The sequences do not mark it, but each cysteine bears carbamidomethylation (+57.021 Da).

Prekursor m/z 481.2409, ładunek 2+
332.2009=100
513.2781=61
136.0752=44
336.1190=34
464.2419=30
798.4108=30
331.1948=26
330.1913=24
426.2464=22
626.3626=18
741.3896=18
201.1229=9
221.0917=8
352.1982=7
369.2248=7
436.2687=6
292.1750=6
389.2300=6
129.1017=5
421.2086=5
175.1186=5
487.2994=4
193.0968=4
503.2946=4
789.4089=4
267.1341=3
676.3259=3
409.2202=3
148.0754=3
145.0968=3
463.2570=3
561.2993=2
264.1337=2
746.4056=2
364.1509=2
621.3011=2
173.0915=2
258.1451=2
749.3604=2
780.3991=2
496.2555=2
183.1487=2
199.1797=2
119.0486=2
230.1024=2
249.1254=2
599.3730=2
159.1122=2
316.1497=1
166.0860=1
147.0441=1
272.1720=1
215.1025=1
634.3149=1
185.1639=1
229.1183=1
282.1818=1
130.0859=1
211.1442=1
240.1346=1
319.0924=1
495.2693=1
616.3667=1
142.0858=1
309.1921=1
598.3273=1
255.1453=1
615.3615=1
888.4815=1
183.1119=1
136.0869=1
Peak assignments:
- y1+, 175.1186
- y2+, 272.1720
- y3+, 369.2248
- y4+, 426.2464
- y5+, 513.2781
- y6+, 626.3626
- y7+, 741.3896
- y8+, 798.4108
- b2+, 221.0917
- b3+, 336.1190
- y2-NH3+, 255.1453
- y3-NH3+, 352.1982
- y4-NH3+, 409.2202
- y5-H2O+, 495.2693
- y5-NH3+, 496.2555
- y8-H2O+, 780.3991
- a2+, 193.0968
- internal IS-H2O, 183.1119
- internal IS, 201.1229
- internal DI, 229.1183
- internal ISG-H2O, 240.1346
- internal ISG, 258.1451
- internal DIS, 316.1497
- imm Y, 136.0752
Matches:
  YGDISGPPR: 99%
Formula: C42H64N12O14
Precursor mass error: +0.8 ppm
Matched intensity: 50%
Cleavages seen: 8 of 8
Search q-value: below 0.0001
From protein: Conserved protein (Rv2680, O86317)
Protein's organism: Mycobacterium tuberculosis
Neutral mass: 960.467 Da

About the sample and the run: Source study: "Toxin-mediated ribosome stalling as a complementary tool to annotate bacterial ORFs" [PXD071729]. This one is from Mycobacterium tuberculosis H37Rv. The enzyme used for digestion was trypsin. Instrument = Orbitrap Eclipse.